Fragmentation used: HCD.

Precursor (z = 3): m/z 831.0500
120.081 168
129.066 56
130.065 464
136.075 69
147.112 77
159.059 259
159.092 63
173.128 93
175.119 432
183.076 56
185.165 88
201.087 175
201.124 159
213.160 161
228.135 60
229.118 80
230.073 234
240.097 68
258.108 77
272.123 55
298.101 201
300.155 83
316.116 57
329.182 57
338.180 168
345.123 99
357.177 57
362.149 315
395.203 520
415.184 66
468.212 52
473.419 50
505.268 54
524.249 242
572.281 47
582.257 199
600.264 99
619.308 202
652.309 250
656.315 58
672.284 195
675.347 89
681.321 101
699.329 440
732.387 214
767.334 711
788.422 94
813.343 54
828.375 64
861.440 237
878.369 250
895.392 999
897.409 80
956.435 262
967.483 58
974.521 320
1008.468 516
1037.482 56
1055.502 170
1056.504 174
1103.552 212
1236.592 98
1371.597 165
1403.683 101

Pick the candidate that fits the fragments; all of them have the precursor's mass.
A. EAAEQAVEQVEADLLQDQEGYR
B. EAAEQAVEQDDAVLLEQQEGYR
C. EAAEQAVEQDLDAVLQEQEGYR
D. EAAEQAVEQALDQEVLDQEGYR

Choice A (EAAEQAVEQVEADLLQDQEGYR). Looking at matched b and y ions, we get 16 for A, 11 for B, 11 for C and 13 for D.

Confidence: 90%
Fragment matches: 136.08 Imm-Y; 175.12 y1; 183.08 b2-18; 201.09 b2; 201.12 internal VE-28; 228.14 internal QV; 229.12 internal VE; 240.10 internal EQ-18; 258.11 internal EQ; 272.12 b3; 300.16 internal AVE; 316.12 internal EAD; 338.18 y2; 357.18 internal VEQ; 395.20 y3; 415.18 internal VEAD; 524.25 y4; 582.26 b6-18; 600.26 b6; 652.31 y5; 681.32 b7-18; 699.33 b7; 767.33 y6; 828.38 b8; 878.37 y7-17; 895.39 y7; 956.44 b9; 1008.47 y8; 1037.48 b10-18; 1055.50 b10; 1056.50 b10 iso1; 1103.55 y9-18; 1236.59 y10